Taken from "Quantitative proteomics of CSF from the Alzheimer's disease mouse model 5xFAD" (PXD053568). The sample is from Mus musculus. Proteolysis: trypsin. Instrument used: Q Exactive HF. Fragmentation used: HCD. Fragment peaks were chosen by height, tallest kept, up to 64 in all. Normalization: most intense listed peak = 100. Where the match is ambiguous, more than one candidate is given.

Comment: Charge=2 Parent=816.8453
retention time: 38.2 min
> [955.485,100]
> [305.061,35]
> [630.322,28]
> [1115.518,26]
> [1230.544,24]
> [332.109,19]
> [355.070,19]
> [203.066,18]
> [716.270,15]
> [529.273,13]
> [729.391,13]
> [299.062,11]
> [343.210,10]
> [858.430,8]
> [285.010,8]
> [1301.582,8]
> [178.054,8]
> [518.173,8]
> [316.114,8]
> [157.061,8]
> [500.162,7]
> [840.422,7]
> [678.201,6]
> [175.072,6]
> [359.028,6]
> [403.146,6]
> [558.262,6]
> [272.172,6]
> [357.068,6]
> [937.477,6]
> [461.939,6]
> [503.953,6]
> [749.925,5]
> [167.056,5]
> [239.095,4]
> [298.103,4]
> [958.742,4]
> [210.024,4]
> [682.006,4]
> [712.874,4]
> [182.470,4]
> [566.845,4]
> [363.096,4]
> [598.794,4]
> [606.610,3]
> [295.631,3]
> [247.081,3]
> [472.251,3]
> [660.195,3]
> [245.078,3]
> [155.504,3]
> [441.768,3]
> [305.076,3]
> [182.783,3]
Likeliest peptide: SDEADC[+57.0215]PEVTGEARP
How sure: 99%
PTMs: carbamidomethylation on C6
Elemental formula: C64H101N19O29S
Bond coverage: 12 of 14
Observed mass: 1631.676 Da
Termini: one end was not made by the enzyme
Order not shown by the fragments: S1-D2, R14-P15
Annotated peaks:
> [955.485,100] "y9"
> [305.061,35] "?"
> [630.322,28] "y6"
> [1115.518,26] "y10"
> [1230.544,24] "y11"
> [332.109,19] "b3"
> [355.070,19] "?"
> [203.066,18] "b2"
> [716.270,15] "?"
> [529.273,13] "y5"
> [729.391,13] "y7"
> [299.062,11] "?"
> [343.210,10] "y3"
> [858.430,8] "y8"
> [285.010,8] "?"
> [1301.582,8] "y12"
> [178.054,8] "?"
> [518.173,8] "b5"
> [316.114,8] "int. DEA"
> [157.061,8] "?"
> [500.162,7] "b5-H2O"
> [840.422,7] "y8-H2O"
> [678.201,6] "b6"
> [175.072,6] "a2"
> [359.028,6] "?"
> [403.146,6] "b4"
> [558.262,6] "y10 2+"
> [272.172,6] "y2"
> [357.068,6] "?"
> [937.477,6] "y9-H2O"
> [461.939,6] "?"
> [503.953,6] "?"
> [749.925,5] "?"
> [167.056,5] "?"
> [239.095,4] "?"
> [298.103,4] "int. DEA-H2O"
> [958.742,4] "?"
> [210.024,4] "?"
> [682.006,4] "?"
> [712.874,4] "?"
> [182.470,4] "?"
> [566.845,4] "?"
> [363.096,4] "?"
> [598.794,4] "?"
> [606.610,3] "?"
> [295.631,3] "?"
> [247.081,3] "?"
> [472.251,3] "y4"
> [660.195,3] "b6-H2O"
> [245.078,3] "int. DE"
> [155.504,3] "?"
> [441.768,3] "?"
> [305.076,3] "?"
> [182.783,3] "?"